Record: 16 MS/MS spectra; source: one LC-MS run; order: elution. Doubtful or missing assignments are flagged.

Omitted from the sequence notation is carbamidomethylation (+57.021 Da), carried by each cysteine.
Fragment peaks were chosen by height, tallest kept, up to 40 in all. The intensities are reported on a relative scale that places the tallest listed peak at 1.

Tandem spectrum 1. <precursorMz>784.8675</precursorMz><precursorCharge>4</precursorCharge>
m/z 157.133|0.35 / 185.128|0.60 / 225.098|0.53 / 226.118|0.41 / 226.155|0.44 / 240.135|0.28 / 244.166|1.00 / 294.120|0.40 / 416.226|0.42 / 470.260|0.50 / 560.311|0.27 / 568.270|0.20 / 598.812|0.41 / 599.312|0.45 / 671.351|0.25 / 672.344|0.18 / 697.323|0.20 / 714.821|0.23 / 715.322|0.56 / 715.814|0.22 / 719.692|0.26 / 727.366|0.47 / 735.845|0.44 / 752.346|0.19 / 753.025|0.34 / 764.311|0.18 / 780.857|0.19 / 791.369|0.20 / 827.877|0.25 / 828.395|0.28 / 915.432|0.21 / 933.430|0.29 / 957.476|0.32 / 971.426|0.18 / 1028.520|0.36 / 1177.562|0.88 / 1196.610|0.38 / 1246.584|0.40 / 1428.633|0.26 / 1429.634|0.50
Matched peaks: no assignments
Leading candidate: no peptide assigned

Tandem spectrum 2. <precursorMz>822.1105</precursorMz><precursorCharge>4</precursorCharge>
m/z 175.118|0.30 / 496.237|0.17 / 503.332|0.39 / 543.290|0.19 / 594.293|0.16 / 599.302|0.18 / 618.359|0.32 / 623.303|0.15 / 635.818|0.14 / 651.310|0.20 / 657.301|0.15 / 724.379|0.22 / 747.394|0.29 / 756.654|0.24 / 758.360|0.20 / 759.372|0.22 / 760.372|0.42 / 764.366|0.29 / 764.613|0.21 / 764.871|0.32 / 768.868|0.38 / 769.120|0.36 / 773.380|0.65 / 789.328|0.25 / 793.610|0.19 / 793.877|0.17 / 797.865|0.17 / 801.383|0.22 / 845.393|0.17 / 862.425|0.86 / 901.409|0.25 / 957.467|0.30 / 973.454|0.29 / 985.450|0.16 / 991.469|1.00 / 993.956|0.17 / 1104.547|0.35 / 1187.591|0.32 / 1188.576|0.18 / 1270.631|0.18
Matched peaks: no assignments
Leading candidate: not identified

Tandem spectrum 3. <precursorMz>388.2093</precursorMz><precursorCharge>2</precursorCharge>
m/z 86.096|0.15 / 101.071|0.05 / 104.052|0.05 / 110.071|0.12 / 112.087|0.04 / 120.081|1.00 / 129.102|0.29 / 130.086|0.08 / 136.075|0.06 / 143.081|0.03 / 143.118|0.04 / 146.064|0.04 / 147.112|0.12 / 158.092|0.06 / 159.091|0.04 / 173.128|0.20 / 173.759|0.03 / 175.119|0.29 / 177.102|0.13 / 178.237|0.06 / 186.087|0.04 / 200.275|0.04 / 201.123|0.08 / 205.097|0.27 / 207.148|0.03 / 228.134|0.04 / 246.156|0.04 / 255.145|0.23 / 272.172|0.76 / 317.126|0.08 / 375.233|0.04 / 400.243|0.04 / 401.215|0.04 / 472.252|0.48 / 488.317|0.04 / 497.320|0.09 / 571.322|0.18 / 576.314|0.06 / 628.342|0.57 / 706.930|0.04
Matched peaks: y1 175.119, y2 272.172, y3 401.215, y4 472.252, y5 571.322, y6 628.342, b2 205.097, y1-17 158.092, y2-17 255.145, a2 177.102, internal GVA 228.134, R-17 immonium 112.087, F immonium 120.081
Leading candidate: FGVAEPR (confidence 95%)

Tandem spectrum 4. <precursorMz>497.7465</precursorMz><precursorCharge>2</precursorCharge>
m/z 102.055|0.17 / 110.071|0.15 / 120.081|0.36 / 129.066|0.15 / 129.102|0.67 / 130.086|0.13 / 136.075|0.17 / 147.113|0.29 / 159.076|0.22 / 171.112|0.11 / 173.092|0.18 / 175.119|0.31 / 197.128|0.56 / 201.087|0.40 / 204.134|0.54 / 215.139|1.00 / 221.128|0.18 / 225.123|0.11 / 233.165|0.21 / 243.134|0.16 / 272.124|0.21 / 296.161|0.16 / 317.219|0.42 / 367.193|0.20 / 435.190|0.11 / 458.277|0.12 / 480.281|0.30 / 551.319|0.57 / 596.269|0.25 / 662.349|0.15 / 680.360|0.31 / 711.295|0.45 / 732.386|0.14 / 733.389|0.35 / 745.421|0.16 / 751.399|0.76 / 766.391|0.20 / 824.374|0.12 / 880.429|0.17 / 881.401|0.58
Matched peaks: y1 175.119, y4 596.269, y5 711.295, y6 824.374, y7 881.401, b2 171.112, E immonium 102.055, Y immonium 136.075
Leading candidate: LGLDYEER (confidence 90%)
Probable second peptide in the scan: EIAEAYLGK (2+, m/z 497.27): y1 147.113, y2 204.134, b2 243.134, y3 317.219, y4 480.281, y5 551.319, y6 680.360, y7 751.399

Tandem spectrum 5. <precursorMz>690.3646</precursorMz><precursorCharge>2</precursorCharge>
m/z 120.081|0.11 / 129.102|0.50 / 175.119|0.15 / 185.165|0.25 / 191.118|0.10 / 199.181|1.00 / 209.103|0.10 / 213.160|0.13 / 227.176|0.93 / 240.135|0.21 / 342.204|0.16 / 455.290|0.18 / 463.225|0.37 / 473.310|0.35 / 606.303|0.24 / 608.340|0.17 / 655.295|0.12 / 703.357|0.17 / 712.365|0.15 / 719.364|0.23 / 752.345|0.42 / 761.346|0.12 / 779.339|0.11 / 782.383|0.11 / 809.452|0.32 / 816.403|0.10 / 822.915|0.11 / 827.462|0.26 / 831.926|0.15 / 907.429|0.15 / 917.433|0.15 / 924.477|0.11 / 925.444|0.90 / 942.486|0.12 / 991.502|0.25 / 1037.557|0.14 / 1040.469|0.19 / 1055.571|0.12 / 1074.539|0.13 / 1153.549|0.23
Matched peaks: y8 925.444, y8^2 463.225, y10 1153.549, b2 227.176, b3 342.204, b4 455.290, y1-18 129.102, y8-98 827.462, y8-18 907.429, y10-98 1055.571, a2 199.181
Leading candidate: LLDLLEGLT[Phospho]GQK (confidence 30%)

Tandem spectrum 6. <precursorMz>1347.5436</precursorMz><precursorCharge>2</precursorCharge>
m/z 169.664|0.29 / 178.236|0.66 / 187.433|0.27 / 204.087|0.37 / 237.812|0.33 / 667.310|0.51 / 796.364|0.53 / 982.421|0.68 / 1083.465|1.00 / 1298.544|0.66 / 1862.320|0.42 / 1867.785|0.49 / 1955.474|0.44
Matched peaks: y7 667.310, y8 796.364, y10 982.421, y11 1083.465, y18 1867.785, precursor-98^2 1298.544
Leading candidate: SENESLS[Phospho]PEESENVTGEESSGSMAK (confidence 35%); alternatively SENES[Phospho]LSPEESENVTGEESSGSMAK (confidence 10%); alternatively S[Phospho]ENESLSPEESENVTGEESSGSMAK (confidence 10%)
Too few site-determining ions to place the modification firmly.

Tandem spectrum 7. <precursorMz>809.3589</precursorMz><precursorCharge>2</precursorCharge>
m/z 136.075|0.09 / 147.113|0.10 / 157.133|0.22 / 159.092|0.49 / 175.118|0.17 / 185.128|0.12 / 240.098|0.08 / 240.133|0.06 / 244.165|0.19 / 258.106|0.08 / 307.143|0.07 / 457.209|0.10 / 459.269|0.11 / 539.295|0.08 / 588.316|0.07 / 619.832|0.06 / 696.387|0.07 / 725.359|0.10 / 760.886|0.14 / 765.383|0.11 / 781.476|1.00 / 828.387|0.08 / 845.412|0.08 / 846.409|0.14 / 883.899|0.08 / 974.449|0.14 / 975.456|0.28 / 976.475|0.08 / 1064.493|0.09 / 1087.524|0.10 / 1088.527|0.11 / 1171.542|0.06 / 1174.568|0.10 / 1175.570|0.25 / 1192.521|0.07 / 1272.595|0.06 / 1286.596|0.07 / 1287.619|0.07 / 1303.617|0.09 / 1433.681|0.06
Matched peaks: y1 175.118, y3 459.269, y4 588.316, y6 845.412, y7 974.449, b2 258.106, y6-17 828.387, b2-18 240.098
Leading candidate: EQEEQEQEEQRR (confidence 90%)

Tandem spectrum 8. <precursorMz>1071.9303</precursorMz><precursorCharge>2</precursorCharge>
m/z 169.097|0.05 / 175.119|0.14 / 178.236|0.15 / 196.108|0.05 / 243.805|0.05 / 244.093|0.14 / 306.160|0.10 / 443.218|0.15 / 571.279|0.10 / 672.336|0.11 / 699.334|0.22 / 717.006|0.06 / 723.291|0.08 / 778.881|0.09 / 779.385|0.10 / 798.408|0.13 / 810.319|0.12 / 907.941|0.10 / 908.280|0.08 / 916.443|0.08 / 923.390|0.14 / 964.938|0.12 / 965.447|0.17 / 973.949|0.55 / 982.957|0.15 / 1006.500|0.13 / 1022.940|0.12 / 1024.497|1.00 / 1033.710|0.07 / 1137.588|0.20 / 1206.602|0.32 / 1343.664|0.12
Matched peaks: y1 175.119, y2 306.160, y3 443.218, y4 571.279, y5 699.334, y6 798.408, y8 1024.497, y9 1137.588, b2 244.093, y8-18 1006.500, y10-98 1206.602, y11-98 1343.664, y11-98^2 672.336, b8-98 908.280, precursor-98^2 1022.940
Leading candidate: DQFGSS[Phospho]HS[Phospho]LPEVQQHMR (confidence 50%); alternatively DQFGS[Phospho]SHS[Phospho]LPEVQQHMR (confidence 50%)
Too few site-determining ions to place the modification firmly.

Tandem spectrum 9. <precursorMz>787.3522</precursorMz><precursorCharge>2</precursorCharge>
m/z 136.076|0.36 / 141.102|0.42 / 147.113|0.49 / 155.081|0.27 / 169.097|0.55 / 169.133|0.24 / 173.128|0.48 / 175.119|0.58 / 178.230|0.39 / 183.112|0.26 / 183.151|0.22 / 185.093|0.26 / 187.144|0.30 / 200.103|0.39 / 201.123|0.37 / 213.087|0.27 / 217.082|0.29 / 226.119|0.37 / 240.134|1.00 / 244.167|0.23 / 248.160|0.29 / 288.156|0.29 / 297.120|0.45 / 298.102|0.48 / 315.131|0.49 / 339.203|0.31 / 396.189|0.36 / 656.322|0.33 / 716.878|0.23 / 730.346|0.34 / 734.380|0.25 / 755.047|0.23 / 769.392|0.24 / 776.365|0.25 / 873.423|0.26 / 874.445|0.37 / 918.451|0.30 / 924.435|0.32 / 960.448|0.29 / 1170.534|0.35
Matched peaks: no assignments
Leading candidate: unknown

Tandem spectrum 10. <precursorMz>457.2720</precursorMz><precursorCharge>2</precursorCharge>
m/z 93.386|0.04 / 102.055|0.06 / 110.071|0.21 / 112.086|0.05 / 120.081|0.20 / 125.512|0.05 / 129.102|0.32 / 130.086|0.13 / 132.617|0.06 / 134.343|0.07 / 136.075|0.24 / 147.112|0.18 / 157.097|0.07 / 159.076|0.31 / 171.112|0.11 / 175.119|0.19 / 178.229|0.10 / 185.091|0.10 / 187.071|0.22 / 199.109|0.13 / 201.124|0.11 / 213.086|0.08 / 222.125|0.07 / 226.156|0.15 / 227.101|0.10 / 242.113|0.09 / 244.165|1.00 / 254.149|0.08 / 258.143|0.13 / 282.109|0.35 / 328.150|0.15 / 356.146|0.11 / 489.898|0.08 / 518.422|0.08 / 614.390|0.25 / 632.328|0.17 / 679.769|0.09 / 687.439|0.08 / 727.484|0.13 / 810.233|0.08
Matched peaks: y1 147.112, y2 244.165, y6 614.390, y7 727.484, b2 187.071, y1-18 129.102, y1-17 130.086, y2-18 226.156, a2 159.076, internal SAV 258.143
Leading candidate: DALSAVLPK (confidence 75%)

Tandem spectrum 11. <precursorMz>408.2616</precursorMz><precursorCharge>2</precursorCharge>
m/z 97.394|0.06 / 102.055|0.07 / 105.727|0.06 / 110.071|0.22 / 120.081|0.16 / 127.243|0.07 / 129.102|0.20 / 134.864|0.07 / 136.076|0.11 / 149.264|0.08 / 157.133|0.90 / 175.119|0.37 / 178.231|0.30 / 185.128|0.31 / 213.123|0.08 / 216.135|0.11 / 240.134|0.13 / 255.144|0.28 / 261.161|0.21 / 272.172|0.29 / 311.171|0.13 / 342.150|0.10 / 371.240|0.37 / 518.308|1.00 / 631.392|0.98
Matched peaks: y1 175.119, y2 272.172, y3 371.240, y4 518.308, y5 631.392, b2 185.128, y2-17 255.144, a2 157.133, internal LF 261.161, F immonium 120.081
Leading candidate: ALLFVPR (confidence 85%)

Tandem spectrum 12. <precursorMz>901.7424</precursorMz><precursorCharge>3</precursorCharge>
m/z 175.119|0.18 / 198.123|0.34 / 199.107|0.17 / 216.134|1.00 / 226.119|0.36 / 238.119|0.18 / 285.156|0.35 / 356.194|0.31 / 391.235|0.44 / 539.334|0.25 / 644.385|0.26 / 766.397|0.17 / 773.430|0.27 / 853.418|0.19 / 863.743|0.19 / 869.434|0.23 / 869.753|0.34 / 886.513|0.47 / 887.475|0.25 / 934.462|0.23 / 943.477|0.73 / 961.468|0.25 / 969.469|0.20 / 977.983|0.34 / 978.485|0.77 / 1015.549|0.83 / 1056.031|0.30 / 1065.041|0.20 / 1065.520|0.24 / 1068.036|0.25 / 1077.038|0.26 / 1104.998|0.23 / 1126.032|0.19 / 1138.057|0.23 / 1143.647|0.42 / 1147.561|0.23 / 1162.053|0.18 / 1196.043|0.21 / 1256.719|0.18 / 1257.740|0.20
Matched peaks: no assignments
Leading candidate: no reliable match

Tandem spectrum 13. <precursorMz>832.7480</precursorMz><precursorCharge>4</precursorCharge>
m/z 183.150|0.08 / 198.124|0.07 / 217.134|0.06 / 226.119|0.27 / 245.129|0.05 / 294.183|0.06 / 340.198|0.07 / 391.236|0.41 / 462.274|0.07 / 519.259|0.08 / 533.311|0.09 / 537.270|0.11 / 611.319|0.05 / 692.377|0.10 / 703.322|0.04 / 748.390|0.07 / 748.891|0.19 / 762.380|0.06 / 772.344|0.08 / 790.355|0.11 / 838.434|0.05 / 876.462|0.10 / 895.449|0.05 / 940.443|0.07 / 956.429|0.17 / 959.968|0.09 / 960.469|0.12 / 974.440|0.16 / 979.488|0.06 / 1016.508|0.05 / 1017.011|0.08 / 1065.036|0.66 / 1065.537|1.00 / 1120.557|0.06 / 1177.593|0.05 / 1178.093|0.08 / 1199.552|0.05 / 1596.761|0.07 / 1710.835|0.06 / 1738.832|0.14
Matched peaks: no assignments
Leading candidate: unassigned

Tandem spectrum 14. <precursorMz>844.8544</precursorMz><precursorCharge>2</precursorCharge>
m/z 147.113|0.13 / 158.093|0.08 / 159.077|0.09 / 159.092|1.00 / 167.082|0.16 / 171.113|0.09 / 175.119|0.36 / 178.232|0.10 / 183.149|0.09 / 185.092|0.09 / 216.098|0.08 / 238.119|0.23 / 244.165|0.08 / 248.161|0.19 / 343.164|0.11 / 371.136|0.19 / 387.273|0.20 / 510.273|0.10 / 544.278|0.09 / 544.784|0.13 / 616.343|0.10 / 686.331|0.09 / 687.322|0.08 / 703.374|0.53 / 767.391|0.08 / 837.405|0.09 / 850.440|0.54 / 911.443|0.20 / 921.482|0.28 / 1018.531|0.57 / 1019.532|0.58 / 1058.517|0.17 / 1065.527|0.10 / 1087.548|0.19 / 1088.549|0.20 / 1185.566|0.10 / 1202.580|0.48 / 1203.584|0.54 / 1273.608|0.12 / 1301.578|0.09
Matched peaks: no assignments
Leading candidate: no reliable match

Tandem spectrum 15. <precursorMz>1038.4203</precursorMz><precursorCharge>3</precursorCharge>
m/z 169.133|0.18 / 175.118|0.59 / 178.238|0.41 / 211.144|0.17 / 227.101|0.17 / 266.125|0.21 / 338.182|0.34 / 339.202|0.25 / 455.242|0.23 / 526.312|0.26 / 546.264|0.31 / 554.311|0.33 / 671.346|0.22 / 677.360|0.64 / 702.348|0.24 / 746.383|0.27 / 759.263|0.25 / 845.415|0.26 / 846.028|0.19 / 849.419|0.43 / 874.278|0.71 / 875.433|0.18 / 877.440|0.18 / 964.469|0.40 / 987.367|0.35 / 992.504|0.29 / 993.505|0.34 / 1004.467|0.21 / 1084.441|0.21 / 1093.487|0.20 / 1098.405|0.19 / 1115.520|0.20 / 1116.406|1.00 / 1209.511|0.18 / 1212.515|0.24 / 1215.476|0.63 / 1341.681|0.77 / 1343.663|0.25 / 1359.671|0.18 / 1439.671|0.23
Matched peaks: no assignments
Leading candidate: none found

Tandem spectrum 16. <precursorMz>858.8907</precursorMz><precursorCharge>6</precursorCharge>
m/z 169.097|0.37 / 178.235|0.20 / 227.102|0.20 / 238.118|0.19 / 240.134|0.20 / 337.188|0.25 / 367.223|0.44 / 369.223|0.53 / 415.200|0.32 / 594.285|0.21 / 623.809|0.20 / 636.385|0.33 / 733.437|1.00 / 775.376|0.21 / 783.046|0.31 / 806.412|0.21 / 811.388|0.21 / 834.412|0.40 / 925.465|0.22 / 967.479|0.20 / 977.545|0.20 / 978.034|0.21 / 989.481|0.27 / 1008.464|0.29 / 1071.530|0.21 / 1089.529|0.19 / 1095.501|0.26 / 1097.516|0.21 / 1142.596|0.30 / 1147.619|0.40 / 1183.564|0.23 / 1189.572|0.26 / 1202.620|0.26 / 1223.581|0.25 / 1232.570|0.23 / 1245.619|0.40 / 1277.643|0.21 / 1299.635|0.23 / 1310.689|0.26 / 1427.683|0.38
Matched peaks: no assignments
Leading candidate: no confident match

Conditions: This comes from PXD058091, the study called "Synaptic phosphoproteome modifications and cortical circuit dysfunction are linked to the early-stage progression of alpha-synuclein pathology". Species: Mus musculus. Recorded for this sample: strain: C57; material: sensorimotor cortex homogenate; treatment: alpha-synuclein preformed fibrils; time: 3 months post-injection; extract: phosphopeptide enrichment (PolyMAC). The proteins underwent trypsin digestion. Fragmentation was carried out by HCD, with Orbitrap Fusion Lumos as the instrument.